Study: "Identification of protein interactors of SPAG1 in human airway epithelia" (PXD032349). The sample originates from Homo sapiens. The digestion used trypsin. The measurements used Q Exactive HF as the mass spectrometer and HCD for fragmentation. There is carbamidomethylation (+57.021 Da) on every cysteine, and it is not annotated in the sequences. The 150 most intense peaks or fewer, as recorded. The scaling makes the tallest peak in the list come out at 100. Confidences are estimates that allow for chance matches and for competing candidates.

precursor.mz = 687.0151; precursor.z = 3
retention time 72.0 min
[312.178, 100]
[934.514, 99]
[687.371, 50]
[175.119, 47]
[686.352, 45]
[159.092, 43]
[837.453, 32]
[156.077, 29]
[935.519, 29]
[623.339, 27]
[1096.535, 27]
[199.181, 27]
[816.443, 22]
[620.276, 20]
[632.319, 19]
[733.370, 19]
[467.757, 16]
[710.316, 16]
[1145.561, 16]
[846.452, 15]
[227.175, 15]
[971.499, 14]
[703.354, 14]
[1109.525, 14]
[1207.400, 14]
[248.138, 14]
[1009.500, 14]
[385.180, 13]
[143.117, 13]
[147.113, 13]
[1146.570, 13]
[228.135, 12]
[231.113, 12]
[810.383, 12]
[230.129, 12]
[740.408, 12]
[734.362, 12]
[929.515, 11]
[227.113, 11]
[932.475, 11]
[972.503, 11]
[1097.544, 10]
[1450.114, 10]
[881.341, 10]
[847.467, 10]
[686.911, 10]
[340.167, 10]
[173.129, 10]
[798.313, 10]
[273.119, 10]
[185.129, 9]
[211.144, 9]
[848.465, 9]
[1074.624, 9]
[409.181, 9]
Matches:
- ANTM[Oxidation]SNYTLLPPSLLDHR (0.90)
Formula: C89H143N25O29S | Monoisotopic mass: 2058.0204 Da | Precursor error: +1.5 ppm | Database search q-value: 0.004 | From protein: Sulfotransferase 2B1 (SULT2B1, O00204) | Residues: 251-268 | Organism: Homo sapiens | Neutral mass: 2058.023 Da | Residues the ladder does not order: A1-Y7, T8-L10, S13-D16
Assignments: y1 (175.119), y2 (312.178), y6 (740.408), y7 (837.453), y8 (934.514), y8²⁺ (467.757), b7 (798.313), b8-H2O (881.341), internal PPSLLD (623.339), y8 iso1 (935.519)